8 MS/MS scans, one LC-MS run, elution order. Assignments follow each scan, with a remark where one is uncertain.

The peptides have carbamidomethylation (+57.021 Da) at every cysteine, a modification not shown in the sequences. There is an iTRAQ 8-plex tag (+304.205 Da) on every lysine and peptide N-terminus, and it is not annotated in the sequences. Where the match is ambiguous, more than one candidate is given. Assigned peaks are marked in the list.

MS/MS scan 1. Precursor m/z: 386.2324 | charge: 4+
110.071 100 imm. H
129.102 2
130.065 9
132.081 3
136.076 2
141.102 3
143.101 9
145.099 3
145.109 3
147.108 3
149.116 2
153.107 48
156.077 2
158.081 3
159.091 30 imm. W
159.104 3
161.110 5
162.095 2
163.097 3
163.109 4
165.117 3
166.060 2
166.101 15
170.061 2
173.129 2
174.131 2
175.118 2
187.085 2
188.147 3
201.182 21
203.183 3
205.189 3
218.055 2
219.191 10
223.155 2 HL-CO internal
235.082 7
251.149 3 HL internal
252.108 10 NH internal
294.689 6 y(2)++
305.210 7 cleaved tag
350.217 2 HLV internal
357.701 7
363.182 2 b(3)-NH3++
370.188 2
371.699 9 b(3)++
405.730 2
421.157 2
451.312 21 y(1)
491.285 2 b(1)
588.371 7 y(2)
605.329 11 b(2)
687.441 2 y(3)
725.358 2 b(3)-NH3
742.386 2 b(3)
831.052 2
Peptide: WNHLVHK
Est. probability: 80%

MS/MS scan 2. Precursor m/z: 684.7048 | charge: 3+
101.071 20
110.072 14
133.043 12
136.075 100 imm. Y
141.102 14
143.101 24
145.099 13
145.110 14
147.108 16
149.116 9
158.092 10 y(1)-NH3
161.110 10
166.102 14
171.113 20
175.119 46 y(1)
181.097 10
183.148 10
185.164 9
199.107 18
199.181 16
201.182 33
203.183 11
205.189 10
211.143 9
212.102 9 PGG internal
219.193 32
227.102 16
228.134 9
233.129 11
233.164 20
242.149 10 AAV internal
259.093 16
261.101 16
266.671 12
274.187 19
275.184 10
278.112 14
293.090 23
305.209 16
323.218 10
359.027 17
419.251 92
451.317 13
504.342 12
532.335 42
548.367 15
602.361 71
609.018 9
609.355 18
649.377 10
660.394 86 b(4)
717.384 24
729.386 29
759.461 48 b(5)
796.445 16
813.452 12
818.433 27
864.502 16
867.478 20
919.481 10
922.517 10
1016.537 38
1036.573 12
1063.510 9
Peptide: VNAAVNTYGAAPGGSRSR
Est. probability: 40%

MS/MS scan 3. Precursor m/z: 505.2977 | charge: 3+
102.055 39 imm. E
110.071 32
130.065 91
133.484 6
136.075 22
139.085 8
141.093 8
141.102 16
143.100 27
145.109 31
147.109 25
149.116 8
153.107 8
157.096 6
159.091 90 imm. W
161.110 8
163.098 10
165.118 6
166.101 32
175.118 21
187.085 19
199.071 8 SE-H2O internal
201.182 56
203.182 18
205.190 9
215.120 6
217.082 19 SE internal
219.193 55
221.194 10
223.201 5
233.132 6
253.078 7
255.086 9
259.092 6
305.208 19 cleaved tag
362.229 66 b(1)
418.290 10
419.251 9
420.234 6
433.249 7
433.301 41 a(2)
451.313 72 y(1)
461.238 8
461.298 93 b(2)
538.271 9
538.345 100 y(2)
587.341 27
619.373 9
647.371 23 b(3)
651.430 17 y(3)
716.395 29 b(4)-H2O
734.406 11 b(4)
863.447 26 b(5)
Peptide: GVWSELSK
Est. probability: 95%
Monoisotopic mass: 1512.8762 Da

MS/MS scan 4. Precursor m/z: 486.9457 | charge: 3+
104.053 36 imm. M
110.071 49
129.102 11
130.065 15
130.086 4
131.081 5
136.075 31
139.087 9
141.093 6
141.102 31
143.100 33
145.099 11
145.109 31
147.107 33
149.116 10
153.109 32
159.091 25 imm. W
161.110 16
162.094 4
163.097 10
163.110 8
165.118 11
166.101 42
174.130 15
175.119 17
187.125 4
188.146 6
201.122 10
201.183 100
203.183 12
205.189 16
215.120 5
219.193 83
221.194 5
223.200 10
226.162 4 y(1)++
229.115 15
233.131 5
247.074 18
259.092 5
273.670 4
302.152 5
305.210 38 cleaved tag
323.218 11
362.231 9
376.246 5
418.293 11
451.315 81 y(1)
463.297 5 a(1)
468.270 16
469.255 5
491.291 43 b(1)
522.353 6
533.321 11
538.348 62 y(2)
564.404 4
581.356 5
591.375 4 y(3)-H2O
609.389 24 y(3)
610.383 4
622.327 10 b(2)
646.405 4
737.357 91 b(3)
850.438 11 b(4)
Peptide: WMDLASK
Est. probability: 85%
Monoisotopic mass: 1457.8162 Da

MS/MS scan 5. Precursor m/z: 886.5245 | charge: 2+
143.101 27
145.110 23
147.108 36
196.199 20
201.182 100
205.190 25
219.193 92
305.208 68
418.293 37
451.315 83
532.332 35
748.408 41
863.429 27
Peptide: unidentified

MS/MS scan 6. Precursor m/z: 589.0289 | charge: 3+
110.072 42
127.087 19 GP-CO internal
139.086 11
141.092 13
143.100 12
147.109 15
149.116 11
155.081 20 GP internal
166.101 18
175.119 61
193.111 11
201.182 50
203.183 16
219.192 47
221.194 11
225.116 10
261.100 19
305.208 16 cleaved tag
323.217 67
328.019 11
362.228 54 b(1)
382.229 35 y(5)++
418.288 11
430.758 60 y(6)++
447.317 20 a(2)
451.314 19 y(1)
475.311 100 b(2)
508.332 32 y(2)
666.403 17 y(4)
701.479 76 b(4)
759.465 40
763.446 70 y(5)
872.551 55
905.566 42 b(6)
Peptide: GILLFGPPGTGK
Est. probability: 95%
Monoisotopic mass: 1764.0759 Da

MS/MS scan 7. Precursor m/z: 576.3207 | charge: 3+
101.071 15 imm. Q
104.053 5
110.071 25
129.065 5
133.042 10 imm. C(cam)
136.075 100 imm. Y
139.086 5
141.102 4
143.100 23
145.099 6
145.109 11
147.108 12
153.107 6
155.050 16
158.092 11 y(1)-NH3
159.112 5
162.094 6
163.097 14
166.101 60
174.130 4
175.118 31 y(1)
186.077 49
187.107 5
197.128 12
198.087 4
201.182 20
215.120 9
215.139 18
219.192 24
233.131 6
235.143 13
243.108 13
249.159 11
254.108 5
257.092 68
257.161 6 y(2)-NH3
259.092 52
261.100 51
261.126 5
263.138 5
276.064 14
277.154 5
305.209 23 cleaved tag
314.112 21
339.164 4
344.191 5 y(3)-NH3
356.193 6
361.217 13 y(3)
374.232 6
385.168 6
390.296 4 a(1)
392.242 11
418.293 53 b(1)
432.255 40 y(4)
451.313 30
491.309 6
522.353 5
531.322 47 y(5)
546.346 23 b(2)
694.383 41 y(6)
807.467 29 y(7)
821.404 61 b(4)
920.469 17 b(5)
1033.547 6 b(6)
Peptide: LQCDVLYVASVR
Est. probability: 99%
Monoisotopic mass: 1725.9390 Da; Protein match: Intercellular cell adhesion molecule-1 (A0A2P9JZV7)

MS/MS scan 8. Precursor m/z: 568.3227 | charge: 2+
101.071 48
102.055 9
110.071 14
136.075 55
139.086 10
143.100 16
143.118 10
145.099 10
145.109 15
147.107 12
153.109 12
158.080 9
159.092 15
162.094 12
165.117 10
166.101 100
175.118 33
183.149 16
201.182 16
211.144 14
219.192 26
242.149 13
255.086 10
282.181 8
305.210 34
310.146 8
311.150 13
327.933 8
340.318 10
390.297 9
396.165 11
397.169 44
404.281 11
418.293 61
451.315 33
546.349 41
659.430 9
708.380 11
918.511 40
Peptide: unassigned

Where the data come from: The peptides result from digestion with trypsin. Instrument = Q Exactive.